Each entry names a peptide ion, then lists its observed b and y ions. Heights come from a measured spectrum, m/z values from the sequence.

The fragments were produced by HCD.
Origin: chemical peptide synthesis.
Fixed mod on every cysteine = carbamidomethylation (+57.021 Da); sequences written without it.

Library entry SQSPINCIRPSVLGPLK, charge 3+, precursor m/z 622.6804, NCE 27
147.1128; 2 = y1 | 216.0979; 35 = b2 | 260.1969; 1 = y2 | 303.1299; 12 = b3 | 357.2496; 2 = y3 | 414.2711; 3 = y4
483.8084; 1 = y9(2+) | 527.3552; 1 = y5 | 540.3504; 1 = y10(2+) | 620.3657; 2 = y11(2+) | 677.3872; 9 = y12(2+) | 726.8850; 1 = b13(2+)
733.9292; 6 = y13(2+) | 782.4556; 71 = y14(2+) | 810.5084; 2 = y8 | 825.9716; 100 = y15(2+) | 966.6095; 1 = y9 | 1239.7242; 1 = y11
1353.7671; 1 = y12

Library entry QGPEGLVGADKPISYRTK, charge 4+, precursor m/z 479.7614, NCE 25
147.1128; 3 = y1 | 186.0873; 2 = b2 | 284.1661; 3 = y4(2+) | 412.5629; 15 = y11(3+) | 432.7505; 2 = y7(2+) | 445.5858; 26 = y12(3+)
469.2041; 7 = b5 | 483.2804; 4 = y13(3+) | 496.7980; 3 = y8(2+) | 502.2876; 15 = y14(3+) | 545.3018; 3 = y15(3+) | 554.3115; 9 = y9(2+)
575.2986; 2 = b12(2+) | 577.6527; 8 = y16(3+) | 582.2882; 23 = b6 | 589.8300; 7 = y10(2+) | 596.6599; 3 = y17(3+) | 618.3408; 100 = y11(2+)
654.3569; 3 = y5 | 667.8750; 23 = y12(2+) | 681.3566; 2 = b7 | 752.9277; 2 = y14(2+) | 864.4938; 6 = y7

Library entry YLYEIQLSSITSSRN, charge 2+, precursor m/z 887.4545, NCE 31
277.1547; 59 = b2 | 289.1619; 4 = y2 | 376.1939; 9 = y3 | 440.2180; 24 = b3 | 463.2259; 17 = y4 | 564.2736; 36 = y5
569.2606; 40 = b4 | 677.3577; 14 = y6 | 682.3447; 10 = b5 | 764.3897; 38 = y7 | 810.4033; 9 = b6 | 851.4218; 96 = y8
923.4873; 6 = b7 | 964.5058; 72 = y9 | 1092.5643; 100 = y10 | 1205.6484; 44 = y11 | 1334.6910; 26 = y12 | 1497.7544; 19 = y13

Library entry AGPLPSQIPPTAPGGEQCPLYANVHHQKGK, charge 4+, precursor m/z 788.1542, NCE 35
129.0659; 25 = b2 | 147.1128; 23 = y1 | 204.1343; 31 = y2 | 226.1186; 100 = b3 | 332.2292; 45 = y3 | 339.2027; 39 = b4
417.2407; 7 = y7(2+) | 436.2554; 15 = b5 | 460.2878; 27 = y4 | 474.2621; 9 = y8(2+) | 509.7807; 12 = y9(2+) | 523.2875; 28 = b6
591.3123; 15 = y10(2+) | 597.3467; 96 = y5 | 647.8544; 9 = y11(2+) | 651.3461; 49 = b7 | 673.9988; 23 = y18(3+) | 696.3807; 51 = y12(2+)
734.4056; 52 = y6 | 764.4301; 97 = b8 | 776.3961; 21 = y13(2+) | 833.4741; 22 = y7 | 876.4431; 7 = y24(3+) | 933.4574; 17 = y16(2+)
947.5170; 31 = y8 | 961.9681; 20 = y17(2+) | 1010.4945; 45 = y18(2+) | 1018.5541; 71 = y9 | 1059.5834; 11 = b11 | 1130.6205; 25 = b12
1181.6174; 35 = y10 | 1193.5897; 12 = y22(2+) | 1294.7015; 7 = y11 | 1391.7543; 50 = y12 | 1551.7849; 9 = y13

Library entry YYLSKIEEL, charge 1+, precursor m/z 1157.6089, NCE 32
327.1339; 100 = b2 | 440.2180; 48 = b3 | 527.2500; 30 = b4 | 631.3661; 30 = y5 | 655.3450; 21 = b5 | 718.3981; 24 = y6
768.4291; 82 = b6 | 831.4822; 13 = y7 | 897.4716; 37 = b7 | 1026.5143; 27 = b8

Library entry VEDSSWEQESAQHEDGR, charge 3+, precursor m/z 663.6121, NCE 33
175.1190; 7 = y1 | 229.1183; 100 = b2 | 232.1404; 97 = y2 | 307.1381; 7 = y5(2+) | 344.1452; 31 = b3 | 347.1674; 30 = y3
406.6859; 3 = y7(2+) | 431.1772; 7 = b4 | 450.2019; 14 = y8(2+) | 476.2100; 42 = y4 | 514.7232; 12 = y9(2+) | 518.2093; 2 = b5
578.7525; 24 = y10(2+) | 613.2689; 82 = y5 | 643.2738; 50 = y11(2+) | 736.3135; 45 = y12(2+) | 741.3275; 34 = y6 | 779.8295; 36 = y13(2+)
812.3646; 38 = y7 | 823.3455; 30 = y14(2+) | 880.8589; 67 = y15(2+) | 899.3966; 89 = y8 | 945.3802; 26 = y16(2+) | 1028.4392; 68 = y9
1156.4978; 55 = y10 | 1285.5404; 44 = y11 | 1471.6196; 5 = y12

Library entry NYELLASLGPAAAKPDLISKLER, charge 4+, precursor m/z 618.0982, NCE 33
175.1190; 15 = y1 | 249.1571; 3 = y6(3+) | 278.1135; 47 = b2 | 316.6899; 3 = y5(2+) | 407.1561; 42 = b3 | 417.2456; 10 = y3
429.7740; 6 = y7(2+) | 503.6313; 30 = y14(3+) | 520.2402; 16 = b4 | 522.6385; 40 = y15(3+) | 535.8138; 15 = y9(2+) | 560.3332; 12 = y16(3+)
589.3439; 13 = y17(3+) | 599.8613; 10 = y10(2+) | 613.0229; 17 = y18(3+) | 632.3726; 18 = y5 | 635.3799; 10 = y11(2+) | 670.8984; 20 = y12(2+)
706.4170; 17 = y13(2+) | 754.9434; 56 = y14(2+) | 783.4541; 100 = y15(2+) | 839.9962; 18 = y16(2+) | 883.5121; 38 = y17(2+) | 919.0307; 42 = y18(2+)
975.5728; 14 = y19(2+) | 1070.6205; 53 = y9

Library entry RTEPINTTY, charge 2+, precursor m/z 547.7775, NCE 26
182.0812; 90 = y1 | 283.1288; 72 = y2 | 356.1928; 12 = b6(2+) | 384.1765; 10 = y3 | 387.1987; 30 = b3 | 406.7167; 33 = b7(2+)
457.2405; 15 = b8(2+) | 484.2514; 5 = b4 | 597.3355; 73 = b5 | 708.3563; 8 = y6 | 711.3784; 80 = b6 | 812.4261; 100 = b7
913.4738; 94 = b8

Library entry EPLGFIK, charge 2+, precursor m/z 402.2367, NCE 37
147.1128; 100 = y1 | 227.1026; 1 = b2 | 260.1969; 76 = y2 | 337.7154; 4 = y6(2+) | 397.2082; 1 = b4 | 407.2653; 16 = y3
464.2867; 81 = y4 | 577.3708; 36 = y5 | 674.4236; 2 = y6

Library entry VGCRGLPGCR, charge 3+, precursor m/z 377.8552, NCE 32
157.0972; 2 = b2 | 175.1190; 13 = y1 | 245.1156; 24 = y4(2+) | 335.1496; 4 = y2 | 392.1711; 32 = y3 | 408.2189; 3 = y7(2+)
479.2233; 1 = b9(2+) | 488.2342; 14 = y8(2+) | 489.2238; 75 = y4 | 516.7449; 100 = y9(2+) | 530.2504; 8 = b5 | 602.3079; 2 = y5
643.3344; 7 = b6 | 659.3293; 8 = y6

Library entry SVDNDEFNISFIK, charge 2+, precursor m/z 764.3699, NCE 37
147.1128; 52 = y1 | 187.1077; 68 = b2 | 260.1969; 41 = y2 | 302.1347; 18 = b3 | 407.2653; 36 = y3 | 416.1776; 2 = b4
494.2973; 100 = y4 | 531.2045; 4 = b5 | 607.3813; 25 = y5 | 721.4243; 29 = y6 | 868.4927; 35 = y7 | 997.5353; 17 = y8
1112.5623; 11 = y9 | 1226.6052; 7 = y10 | 1341.6321; 14 = y11

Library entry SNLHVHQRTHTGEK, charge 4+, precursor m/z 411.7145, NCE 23
147.1128; 9 = y1 | 202.0822; 25 = b2 | 217.6159; 2 = y4(2+) | 315.1663; 2 = b3 | 333.1768; 5 = y3 | 344.6799; 2 = b6(2+)
365.1881; 8 = y9(3+) | 398.2109; 9 = y10(3+) | 414.7198; 2 = y7(2+) | 434.2245; 3 = y4 | 437.8937; 6 = b11(3+) | 443.8972; 57 = y11(3+)
452.2252; 2 = b4 | 478.7491; 10 = y8(2+) | 481.5919; 100 = y12(3+) | 499.9150; 15 = b13(3+) | 519.6062; 42 = y13(3+) | 547.2785; 17 = y9(2+)
551.2936; 2 = b5 | 596.8127; 25 = y10(2+) | 605.8130; 2 = b10(2+) | 665.3422; 11 = y11(2+)

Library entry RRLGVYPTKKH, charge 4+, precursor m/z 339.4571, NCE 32
156.0768; 80 = y1 | 242.1611; 22 = b4(2+) | 284.1717; 16 = y2 | 291.6954; 82 = b5(2+) | 305.6872; 7 = y5(2+) | 373.2270; 100 = b6(2+)
412.2667; 13 = y3 | 483.3150; 6 = b4 | 536.3247; 7 = b9(2+)

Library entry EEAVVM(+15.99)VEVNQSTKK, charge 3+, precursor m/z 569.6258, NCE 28
147.1128; 2 = y1 | 259.0925; 5 = b2 | 275.2078; 1 = y2 | 330.1296; 2 = b3 | 353.1981; 1 = y6(2+) | 376.2554; 1 = y3
402.7323; 1 = y7(2+) | 429.1980; 1 = b4 | 463.2875; 2 = y4 | 467.2536; 2 = y8(2+) | 516.7878; 7 = y9(2+) | 528.2664; 1 = b5
590.3055; 40 = y10(2+) | 639.8397; 100 = y11(2+) | 675.3018; 1 = b6 | 689.3740; 22 = y12(2+) | 705.3890; 6 = y6 | 724.8925; 29 = y13(2+)
774.3702; 1 = b7 | 789.4138; 2 = y14(2+) | 804.4574; 6 = y7 | 903.4128; 1 = b8 | 933.5000; 8 = y8 | 1002.4812; 1 = b9
1032.5684; 9 = y9 | 1179.6038; 2 = y10 | 1278.6722; 1 = y11